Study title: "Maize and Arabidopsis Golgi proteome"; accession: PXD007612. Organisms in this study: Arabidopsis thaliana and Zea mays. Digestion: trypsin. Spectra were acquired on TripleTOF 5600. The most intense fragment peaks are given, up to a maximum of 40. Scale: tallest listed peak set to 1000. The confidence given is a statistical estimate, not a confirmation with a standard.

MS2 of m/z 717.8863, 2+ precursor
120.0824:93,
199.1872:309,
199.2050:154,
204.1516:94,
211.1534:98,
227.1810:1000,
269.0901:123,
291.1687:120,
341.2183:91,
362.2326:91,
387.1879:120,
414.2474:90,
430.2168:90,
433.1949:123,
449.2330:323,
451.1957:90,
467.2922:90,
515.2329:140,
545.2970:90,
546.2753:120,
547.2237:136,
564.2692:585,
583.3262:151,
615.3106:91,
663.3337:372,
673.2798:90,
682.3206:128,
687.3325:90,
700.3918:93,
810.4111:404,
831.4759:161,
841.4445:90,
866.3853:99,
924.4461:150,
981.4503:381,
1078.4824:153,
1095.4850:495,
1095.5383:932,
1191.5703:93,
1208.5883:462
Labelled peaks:
120.0824: Imm-F
199.1872: a2
227.1810: b2
291.1687: y3
341.2183: internal LIN
449.2330: y5
547.2237: y6-NH3
564.2692: y6
663.3337: y7
810.4111: y8
924.4461: y9
981.4503: y10
1078.4824: y11-NH3
1095.4850: y11
1191.5703: y12-NH3
1208.5883: y12
Interpretation: LLINGNFVDSASGK
ID confidence: high, 99%
Chemical formula: C63H103N17O21 | Monoisotopic mass: 1433.7514 Da | Precursor mass error: +4.6 ppm | Intensity explained: 60% | Backbone bonds with an ion: 9 of 13 | Residues whose order the peaks leave open: S10-A11, S12-K14